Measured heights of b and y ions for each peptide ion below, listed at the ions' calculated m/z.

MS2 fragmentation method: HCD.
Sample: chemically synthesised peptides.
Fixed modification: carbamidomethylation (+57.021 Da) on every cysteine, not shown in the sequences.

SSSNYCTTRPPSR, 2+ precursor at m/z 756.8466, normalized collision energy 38
- (175.071,18) "b2"
- (175.119,38) "y1"
- (262.103,1) "b3"
- (262.151,2) "y2"
- (357.206,3) "y6^2+"
- (359.204,9) "y3"
- (376.146,12) "b4"
- (407.730,4) "y7^2+"
- (456.257,100) "y4"
- (487.745,4) "y8^2+"
- (539.210,13) "b5"
- (569.277,8) "y9^2+"
- (612.358,2) "y5"
- (626.299,8) "y10^2+"
- (669.815,8) "y11^2+"
- (814.453,4) "y7"
- (974.484,3) "y8"
- (1057.437,23) "b9"
- (1338.574,8) "b12"

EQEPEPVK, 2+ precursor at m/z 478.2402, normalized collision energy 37
- (147.113,25) "y1"
- (246.181,11) "y2"
- (258.108,8) "b2"
- (285.168,7) "y5^2+"
- (343.234,100) "y3"
- (387.151,1) "b3"
- (472.277,5) "y4"
- (569.329,29) "y5"
- (698.372,3) "y6"

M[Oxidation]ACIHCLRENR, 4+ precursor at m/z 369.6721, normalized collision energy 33
- (175.119,74) "y1"
- (287.656,4) "y4^2+"
- (289.162,20) "y2"
- (328.831,42) "y7^3+"
- (344.198,19) "y5^2+"
- (366.526,7) "y8^3+"
- (418.204,13) "y3"
- (419.869,5) "y9^3+"
- (424.214,100) "y6^2+"
- (492.743,85) "y7^2+"
- (549.285,25) "y8^2+"
- (629.301,10) "y9^2+"

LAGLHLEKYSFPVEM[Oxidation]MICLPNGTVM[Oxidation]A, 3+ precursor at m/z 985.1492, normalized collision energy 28
- (185.128,4) "b2"
- (237.090,100) "y2"
- (242.150,9) "b3"
- (336.159,22) "y3"
- (437.206,5) "y4"
- (492.293,13) "b5"
- (605.377,12) "b6"
- (608.271,3) "y6"
- (630.343,4) "b11^2+"
- (705.324,32) "y7"
- (728.403,5) "b13^2+"
- (734.420,14) "b7"
- (792.925,7) "b14^2+"
- (818.408,9) "y8"
- (866.442,11) "b15^2+"
- (931.963,14) "b16^2+"
- (988.505,14) "b17^2+"
- (1025.578,5) "b9"
- (1068.520,15) "b18^2+"
- (1112.610,8) "b10"
- (1125.062,11) "b19^2+"
- (1259.678,20) "b11"
- (1455.799,5) "b13"
- (1584.842,4) "b14"

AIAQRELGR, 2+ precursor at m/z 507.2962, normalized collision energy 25
- (175.119,54) "y1"
- (185.128,50) "b2"
- (232.140,9) "y2"
- (256.166,12) "b3"
- (315.688,5) "y5^2+"
- (345.224,100) "y3"
- (379.717,10) "y6^2+"
- (415.236,16) "y7^2+"
- (471.778,7) "y8^2+"
- (474.267,15) "y4"
- (540.325,14) "b5"
- (669.368,78) "b6"
- (782.452,15) "b7"
- (829.464,5) "y7"
- (839.473,34) "b8"

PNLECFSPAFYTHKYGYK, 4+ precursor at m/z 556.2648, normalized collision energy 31
- (147.113,14) "y1"
- (212.103,16) "b2"
- (310.176,4) "y2"
- (325.187,17) "b3"
- (398.211,1) "y6^2+"
- (448.735,1) "y7^2+"
- (454.230,23) "b4"
- (458.900,30) "y11^3+"
- (487.910,1) "y12^3+"
- (530.261,21) "y4"
- (530.267,21) "y8^2+"
- (603.801,25) "y9^2+"
- (614.260,53) "b5"
- (639.319,26) "y10^2+"
- (658.356,11) "y5"
- (687.846,100) "y11^2+"
- (731.362,15) "y12^2+"
- (761.329,17) "b6"
- (795.415,13) "y6"
- (804.896,1) "y13^2+"
- (848.361,3) "b7"
- (896.462,16) "y7"
- (1059.526,14) "y8"
- (1206.594,9) "y9"
- (1277.631,3) "y10"

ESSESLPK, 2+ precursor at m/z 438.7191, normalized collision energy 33
- (147.113,27) "y1"
- (217.082,13) "b2"
- (244.166,100) "y2"
- (304.114,9) "b3"
- (357.250,8) "y3"
- (444.282,11) "y4"
- (573.324,6) "y5"
- (660.356,9) "y6"
- (747.388,3) "y7"

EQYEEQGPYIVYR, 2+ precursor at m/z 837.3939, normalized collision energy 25
- (175.119,12) "y1"
- (258.108,41) "b2"
- (338.182,41) "y2"
- (405.729,1) "y6^2+"
- (421.172,11) "b3"
- (434.240,1) "y7^2+"
- (437.251,54) "y3"
- (498.269,1) "y8^2+"
- (550.214,15) "b4"
- (550.335,12) "y4"
- (562.790,2) "y9^2+"
- (627.312,1) "y10^2+"
- (679.257,7) "b5"
- (708.843,12) "y11^2+"
- (713.398,2) "y5"
- (772.873,1) "y12^2+"
- (807.316,8) "b6"
- (810.451,34) "y6"
- (864.337,5) "b7"
- (867.472,100) "y7"
- (961.390,1) "b8"
- (995.531,44) "y8"
- (1124.453,1) "b9"
- (1124.573,36) "y9"
- (1237.537,3) "b10"
- (1253.616,24) "y10"
- (1336.606,2) "b11"
- (1416.679,29) "y11"
- (1499.669,1) "b12"

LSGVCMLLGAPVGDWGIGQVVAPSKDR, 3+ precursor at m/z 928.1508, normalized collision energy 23
- (175.119,3) "y1"
- (201.123,3) "b2"
- (258.145,6) "b3"
- (290.146,1) "y2"
- (301.666,1) "y5^2+"
- (337.185,1) "y6^2+"
- (357.213,8) "b4"
- (386.719,1) "y7^2+"
- (418.241,1) "y3"
- (436.253,1) "y8^2+"
- (500.283,1) "y9^2+"
- (505.273,1) "y4"
- (517.244,5) "b5"
- (528.793,3) "y10^2+"
- (585.336,1) "y11^2+"
- (602.326,12) "y5"
- (613.846,2) "y12^2+"
- (648.284,12) "b6"
- (673.363,10) "y6"
- (706.886,6) "y13^2+"
- (761.368,19) "b7"
- (764.399,1) "y14^2+"
- (772.431,8) "y7"
- (792.910,5) "y15^2+"
- (842.444,1) "y16^2+"
- (871.500,3) "y8"
- (874.453,13) "b8"
- (890.971,64) "y17^2+"
- (926.489,22) "y18^2+"
- (931.474,4) "b9"
- (955.000,100) "y19^2+"
- (999.558,1) "y9"
- (1002.511,9) "b10"
- (1011.542,46) "y20^2+"
- (1056.580,6) "y10"
- (1068.084,21) "y21^2+"
- (1133.604,13) "y22^2+"
- (1169.664,1) "y11"
- (1198.632,1) "b12"
- (1213.620,20) "y23^2+"
- (1226.685,2) "y12"
- (1263.154,1) "y24^2+"
- (1291.665,2) "y25^2+"
- (1335.181,1) "y26^2+"
- (1370.681,1) "b14"
- (1412.765,3) "y13"
- (1527.791,1) "y14"
- (1584.813,1) "y15"
- (1613.781,1) "b16"
- (1683.881,1) "y16"
- (1726.865,1) "b17"
- (1780.934,1) "y17"

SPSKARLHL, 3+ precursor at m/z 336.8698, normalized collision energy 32
- (132.102,56) "y1"
- (185.092,19) "b2"
- (269.161,35) "y2"
- (369.243,17) "y6^2+"
- (382.245,32) "y3"
- (412.759,54) "y7^2+"
- (461.285,33) "y8^2+"
- (538.346,9) "y4"
- (609.383,100) "y5"
- (737.478,25) "y6"
- (824.510,71) "y7"

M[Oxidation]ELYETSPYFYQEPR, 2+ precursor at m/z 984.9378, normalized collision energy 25
- (272.172,22) "y2"
- (277.085,30) "b2"
- (390.169,65) "b3"
- (401.214,6) "y3"
- (529.273,10) "y4"
- (553.233,16) "b4"
- (682.275,12) "b5"
- (692.336,20) "y5"
- (783.323,7) "b6"
- (839.405,15) "y6"
- (870.355,9) "b7"
- (1099.521,100) "y8"
- (1186.553,52) "y9"
- (1287.600,54) "y10"
- (1416.643,42) "y11"
- (1579.706,62) "y12"
- (1692.790,9) "y13"

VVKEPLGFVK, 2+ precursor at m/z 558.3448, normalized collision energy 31
- (147.113,11) "y1"
- (199.144,16) "b2"
- (246.181,6) "y2"
- (327.239,3) "b3"
- (330.708,1) "y6^2+"
- (393.250,3) "y3"
- (435.758,1) "b8^2+"
- (450.271,9) "y4"
- (456.282,19) "b4"
- (459.276,58) "y8^2+"
- (508.811,19) "y9^2+"
- (563.355,3) "y5"
- (660.408,100) "y6"
- (723.440,1) "b7"
- (789.451,47) "y7"
- (870.508,5) "b8"
- (917.545,77) "y8"
- (969.577,1) "b9"
- (1016.614,6) "y9"

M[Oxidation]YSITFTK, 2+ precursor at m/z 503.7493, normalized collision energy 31
- (147.113,24) "y1"
- (248.160,34) "y2"
- (311.106,24) "b2"
- (395.229,23) "y3"
- (398.138,8) "b3"
- (496.277,49) "y4"
- (609.361,25) "y5"
- (696.393,100) "y6"
- (859.456,26) "y7"

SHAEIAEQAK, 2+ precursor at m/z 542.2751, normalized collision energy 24
- (147.113,5) "y1"
- (225.098,100) "b2"
- (296.135,40) "b3"
- (346.208,6) "y3"
- (425.178,15) "b4"
- (498.759,28) "y9^2+"
- (538.262,13) "b5"
- (546.288,21) "y5"
- (659.372,20) "y6"
- (738.342,9) "b7"
- (788.415,63) "y7"
- (859.452,91) "y8"
- (866.400,9) "b8"
- (937.437,11) "b9"